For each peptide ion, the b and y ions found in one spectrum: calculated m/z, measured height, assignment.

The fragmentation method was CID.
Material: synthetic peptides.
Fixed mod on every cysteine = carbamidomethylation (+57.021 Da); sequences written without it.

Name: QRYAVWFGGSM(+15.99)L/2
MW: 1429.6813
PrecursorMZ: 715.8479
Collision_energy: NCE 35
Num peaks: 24
279.137 93 y2
285.167 70 b2
366.169 116 y3
423.191 46 y4
448.230 46 b3
476.245 46 b7++
480.212 256 y5
504.756 23 b8++
519.267 139 b4
576.783 116 b10++
618.336 790 b5
627.281 604 y6
650.301 999 b11++
651.819 70 y11++
804.415 488 b6
813.360 674 y7
912.428 93 y8
951.484 395 b7
983.466 46 y9
1008.505 46 b8
1065.526 116 b9
1146.529 46 y10
1152.558 163 b10
1299.594 46 b11

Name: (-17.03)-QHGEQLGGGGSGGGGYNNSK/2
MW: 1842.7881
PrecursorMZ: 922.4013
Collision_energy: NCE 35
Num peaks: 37
306.120 50 b3
348.188 30 y3
435.162 140 b4
452.699 30 b10++
462.231 80 y4
563.221 689 b5
625.294 40 y5
676.305 410 b6
682.315 80 y6
705.324 20 y16++
733.326 210 b7
739.337 80 y7
790.348 150 b8
796.358 120 y8
798.356 100 y18++
847.369 150 b9
849.349 40 b19++
853.380 220 y9
904.391 380 b10
940.412 110 y10
991.423 70 b11
997.433 160 y11
1048.444 60 b12
1054.455 200 y12
1105.466 80 b13
1111.476 340 y13
1162.487 70 b14
1168.498 999 y14
1219.509 50 b15
1281.582 330 y15
1382.572 100 b16
1409.640 90 y16
1496.615 80 b17
1538.683 20 y17
1595.704 50 y18
1610.658 60 b18
1697.690 30 b19

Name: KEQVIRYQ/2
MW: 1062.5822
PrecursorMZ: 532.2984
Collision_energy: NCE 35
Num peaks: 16
258.145 90 b2
310.140 110 y2
339.700 50 y5++
377.732 70 b6++
386.203 60 b3
459.264 90 b7++
466.241 400 y3
468.251 270 y7++
485.272 90 b4
579.325 569 y4
598.356 120 b5
678.393 490 y5
754.457 150 b6
806.452 889 y6
917.520 190 b7
935.495 999 y7

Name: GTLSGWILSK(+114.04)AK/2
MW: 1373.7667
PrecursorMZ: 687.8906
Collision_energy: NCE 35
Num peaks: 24
218.150 40 y2
272.160 10 b3
359.193 70 b4
416.214 40 b5
460.288 250 y3
480.287 40 y7++
508.798 20 y8++
547.320 899 y4
552.314 210 y9++
579.319 20 b10++
602.293 140 b6
608.856 350 y10++
659.380 290 y11++
660.404 999 y5
715.377 140 b7
773.488 759 y6
828.461 150 b8
915.493 70 b9
959.567 300 y7
1016.589 420 y8
1103.621 230 y9
1157.631 100 b10
1216.705 10 y10
1228.668 160 b11

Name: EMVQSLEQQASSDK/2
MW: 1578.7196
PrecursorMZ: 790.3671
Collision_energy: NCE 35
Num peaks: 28
261.090 27 b2
262.140 55 y2
349.172 205 y3
360.159 55 b3
436.204 424 y4
488.217 260 b4
507.241 287 y5
546.762 41 y10++
575.249 96 b5
610.791 301 y11++
635.299 410 y6
660.326 370 y12++
688.333 164 b6
725.846 274 y13++
763.358 698 y7
817.376 68 b7
892.401 917 y8
945.435 82 b8
1005.485 301 y9
1073.493 192 b9
1092.517 999 y10
1144.530 219 b10
1220.575 370 y11
1231.562 150 b11
1318.594 27 b12
1319.644 55 y12
1433.621 123 b13
1450.684 14 y13